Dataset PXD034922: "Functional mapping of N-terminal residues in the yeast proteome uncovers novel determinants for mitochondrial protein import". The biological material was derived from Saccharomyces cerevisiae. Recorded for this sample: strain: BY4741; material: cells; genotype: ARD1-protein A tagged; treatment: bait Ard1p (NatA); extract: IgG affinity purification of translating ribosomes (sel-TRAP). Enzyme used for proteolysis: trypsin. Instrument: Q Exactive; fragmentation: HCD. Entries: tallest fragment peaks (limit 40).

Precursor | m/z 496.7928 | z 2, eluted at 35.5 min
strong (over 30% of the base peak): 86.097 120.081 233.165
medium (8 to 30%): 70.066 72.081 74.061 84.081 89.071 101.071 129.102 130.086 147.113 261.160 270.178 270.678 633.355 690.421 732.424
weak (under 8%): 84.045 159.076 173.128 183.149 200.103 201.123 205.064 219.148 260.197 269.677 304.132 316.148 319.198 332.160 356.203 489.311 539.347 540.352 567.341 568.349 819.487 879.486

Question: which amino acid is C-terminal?
K, lysine.

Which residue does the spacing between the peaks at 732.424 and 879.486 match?
Gap 147.062: phenylalanine (F), residue mass 147.068.

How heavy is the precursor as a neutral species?
The calculation (m/z − 1.00728) × 2 returns 991.571 Da.

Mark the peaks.
y1 = 147.113; y3 = 319.198; y6 = 633.355; y7 = 732.424; y8 = 879.486; b2 = 261.160; y1-H2O = 129.102; y1-NH3 = 130.086; y2-NH3 = 201.123; a2 = 233.165; V immonium = 72.081; T immonium = 74.061; K-NH3 immonium = 84.081; L/I immonium = 86.097; F immonium = 120.081

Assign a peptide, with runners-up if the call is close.
LFVSNLTAK
Estimated confidence: 99%
Lower-ranked matches: none

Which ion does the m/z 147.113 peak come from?
The ion y1 accounts for m/z 147.113: the last residue (K), charge 1+.

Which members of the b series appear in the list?
b2.

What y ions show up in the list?
y1, y3, y6, y7 and y8.